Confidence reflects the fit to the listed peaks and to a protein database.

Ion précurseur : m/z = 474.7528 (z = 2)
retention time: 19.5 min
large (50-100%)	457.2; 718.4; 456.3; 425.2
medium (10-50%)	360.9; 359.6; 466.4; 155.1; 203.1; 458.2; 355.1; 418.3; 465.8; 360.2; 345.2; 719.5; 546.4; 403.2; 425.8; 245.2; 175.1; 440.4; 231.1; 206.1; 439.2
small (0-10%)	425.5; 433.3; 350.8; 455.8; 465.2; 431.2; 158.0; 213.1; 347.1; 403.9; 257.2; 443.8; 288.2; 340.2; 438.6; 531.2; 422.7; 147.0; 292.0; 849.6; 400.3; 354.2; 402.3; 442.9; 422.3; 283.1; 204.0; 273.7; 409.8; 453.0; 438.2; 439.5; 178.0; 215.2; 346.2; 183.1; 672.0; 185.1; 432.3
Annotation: y1 (175.1); a2 (203.1); b2-H2O (213.1); b2 (231.1); y5(2+) (273.7); b3 (288.2); y3 (347.1); y7-H2O(2+) (350.8); y7(2+) (359.6); y4-H2O (400.3); b4 (403.2); y4 (418.3); y8(2+) (425.2); precursor-H2O(2+) (465.8); b5 (531.2); y5 (546.4); y7 (718.4); y7 13C (719.5)
Peptide matches: {"VMGDKATAR": "confident"}
Elemental formula: C38H69N13O13S; Calculated mass: 947.4859 Da; Explained intensity: 40%; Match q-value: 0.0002; Measured neutral mass: 947.491 Da; Order not fixed by the main ion series: T7-A8

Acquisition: Organism of origin: Arabidopsis thaliana. Experimental condition: strain: Col-0; material: seedlings; time: 12 days growth; extract: Strep-Tactin affinity purification of TST-AGO1 complexes. Proteins were digested with trypsin. Setup: Orbitrap Fusion, CID. Fragment m/z values are accurate only to about 0.5.